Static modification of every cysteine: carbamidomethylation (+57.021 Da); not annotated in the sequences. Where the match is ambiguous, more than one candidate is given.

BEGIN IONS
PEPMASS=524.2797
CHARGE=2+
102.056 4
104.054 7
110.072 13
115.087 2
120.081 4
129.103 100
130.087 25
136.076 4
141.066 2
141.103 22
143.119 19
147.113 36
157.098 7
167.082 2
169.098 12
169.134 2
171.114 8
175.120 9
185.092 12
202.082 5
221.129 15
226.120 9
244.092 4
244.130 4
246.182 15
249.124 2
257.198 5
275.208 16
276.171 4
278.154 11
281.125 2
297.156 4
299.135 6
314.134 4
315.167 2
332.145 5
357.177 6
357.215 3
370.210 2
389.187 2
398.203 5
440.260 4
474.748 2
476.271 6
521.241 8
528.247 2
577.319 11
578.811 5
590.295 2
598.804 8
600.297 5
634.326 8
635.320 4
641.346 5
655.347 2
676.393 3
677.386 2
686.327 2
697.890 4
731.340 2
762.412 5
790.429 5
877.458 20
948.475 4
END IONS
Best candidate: VADKINEMK
Posterior probability: 99%
PTMs: none
Molecular formula: C44H78N12O15S
Theoretical neutral mass: 1046.5430 Da
Precursor mass error: +1.7 ppm
Matched intensity: 50%
Bond coverage: 7 of 8
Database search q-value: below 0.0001
Protein match: MICOS complex subunit mic60 (mic60, Q7SFD8)
Location: 353-361
Order taken from the database: N6-E7
Peak labels: [(102.056, "immonium E"), (104.054, "immonium M"), (129.103, "y1-H2O"), (130.087, "y1-NH3"), (143.119, "a2"), (147.113, "y1"), (171.114, "b2"), (278.154, "y2"), (315.167, "ADK internal"), (357.177, "INE internal"), (357.215, "DKI internal"), (389.187, "y3-H2O"), (474.748, "y8++"), (521.241, "y4"), (634.326, "y5"), (762.412, "y6"), (877.458, "y7"), (948.475, "y8")]

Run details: Sample organism: Neurospora crassa. Recorded for this sample: strain: FGSC 2489; genotype: wild type; medium: Vogel's salts, pre-grown on 2% sucrose; treatment: D-xylose; dose: 2 mM; time: 2 minute. Enzyme used for proteolysis: trypsin. MS instrument: Q Exactive.